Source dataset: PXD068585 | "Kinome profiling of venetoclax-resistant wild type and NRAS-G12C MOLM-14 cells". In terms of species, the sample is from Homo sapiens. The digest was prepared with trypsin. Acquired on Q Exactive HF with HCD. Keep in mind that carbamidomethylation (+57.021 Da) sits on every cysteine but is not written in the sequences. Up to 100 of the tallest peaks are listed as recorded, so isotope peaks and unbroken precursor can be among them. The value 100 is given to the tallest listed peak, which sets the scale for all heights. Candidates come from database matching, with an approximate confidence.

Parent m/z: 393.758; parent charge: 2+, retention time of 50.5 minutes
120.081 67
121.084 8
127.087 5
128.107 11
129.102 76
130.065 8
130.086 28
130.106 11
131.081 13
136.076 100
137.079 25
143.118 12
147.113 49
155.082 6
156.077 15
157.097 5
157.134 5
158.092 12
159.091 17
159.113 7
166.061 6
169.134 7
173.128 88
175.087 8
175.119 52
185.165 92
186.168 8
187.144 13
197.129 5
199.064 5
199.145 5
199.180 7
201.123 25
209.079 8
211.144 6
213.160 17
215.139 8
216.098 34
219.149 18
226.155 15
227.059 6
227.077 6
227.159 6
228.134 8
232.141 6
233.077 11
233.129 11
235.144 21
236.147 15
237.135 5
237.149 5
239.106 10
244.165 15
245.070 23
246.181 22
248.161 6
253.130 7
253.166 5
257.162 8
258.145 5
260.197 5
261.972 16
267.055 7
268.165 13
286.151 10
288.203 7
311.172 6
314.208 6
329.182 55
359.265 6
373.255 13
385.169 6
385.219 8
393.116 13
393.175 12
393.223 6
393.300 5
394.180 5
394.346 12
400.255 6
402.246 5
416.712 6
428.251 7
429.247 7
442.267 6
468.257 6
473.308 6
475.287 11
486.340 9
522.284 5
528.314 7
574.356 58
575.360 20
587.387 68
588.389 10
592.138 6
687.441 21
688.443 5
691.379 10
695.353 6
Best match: VITNLVK
Posterior probability: 99%
Runners-up: none in contention
Mods: none
Formula: C36H67N9O10
Cleavages seen: 6 of 6
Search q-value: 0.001
Protein: Ubiquitin-protein ligase E3C (UBE3C, Q15386)
Protein's organism: Homo sapiens
Measured neutral mass: 785.501 Da
Residues the ladder does not order: none
Labelled peaks:
| m/z | ion |
|---|---|
| 129.10 | y1-H2O |
| 130.09 | y1-NH3 |
| 130.11 | y1-H2O isotope |
| 147.11 | y1 |
| 185.17 | a2 |
| 186.17 | a2 isotope |
| 213.16 | b2 |
| 246.18 | y2 |
| 311.17 | int. ITN-H2O |
| 314.21 | b3 |
| 329.18 | int. ITN |
| 359.27 | y3 |
| 400.26 | a4 |
| 428.25 | b4 |
| 442.27 | int. ITNL |
| 473.31 | y4 |
| 574.36 | y5 |
| 575.36 | y5 isotope |
| 687.44 | y6 |
| 688.44 | y6 isotope |